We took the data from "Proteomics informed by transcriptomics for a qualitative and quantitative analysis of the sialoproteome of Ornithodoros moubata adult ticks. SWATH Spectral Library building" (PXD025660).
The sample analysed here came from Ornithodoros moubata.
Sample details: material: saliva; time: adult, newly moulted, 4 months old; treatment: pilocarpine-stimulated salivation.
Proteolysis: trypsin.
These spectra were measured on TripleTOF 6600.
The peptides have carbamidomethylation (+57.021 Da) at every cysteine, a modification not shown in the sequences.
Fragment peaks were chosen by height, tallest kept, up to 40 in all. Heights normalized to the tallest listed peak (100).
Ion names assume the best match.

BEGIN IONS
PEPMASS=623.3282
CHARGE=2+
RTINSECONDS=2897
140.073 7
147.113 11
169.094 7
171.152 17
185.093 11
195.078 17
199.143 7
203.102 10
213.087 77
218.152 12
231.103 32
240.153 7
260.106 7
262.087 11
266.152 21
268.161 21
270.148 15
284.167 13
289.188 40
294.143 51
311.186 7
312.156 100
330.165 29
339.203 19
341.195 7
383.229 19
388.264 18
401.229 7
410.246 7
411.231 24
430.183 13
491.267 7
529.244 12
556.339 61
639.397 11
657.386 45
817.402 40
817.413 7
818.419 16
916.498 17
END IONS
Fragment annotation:
ion	m/z
y1 +K	147.113
y2 +A	218.152
y3 +A	289.188
y4 +V	388.264
y6 +PA	556.339
y7 +T	657.386
y8 +C	817.413
y9 +V	916.498
b2 +ET	231.103
b3 +V	330.165
y7-H2O	639.397
b2-H2O	213.087
b3-H2O	312.156
b4-H2O	411.231
a2	203.102
internal-PA	169.094
internal-VV-CO	171.152
internal-VV	199.143
internal-VC	260.106
internal-CT	262.087
internal-PAV	268.161
internal-TPA	270.148
internal-PAVA	339.203
internal-PAVAA	410.246
internal-CTPA	430.183
Candidates: {"ETVVCTPAVAAK": "99%"}
Modified residues: only the fixed ones
Calculated monoisotopic mass: 1244.6435 Da
Error: -1.3 ppm
Share of listed intensity explained: 72%
Bond coverage: 9 of 11
Measured neutral mass: 1244.642 Da
Order taken from the database: E1-T2, P7-A8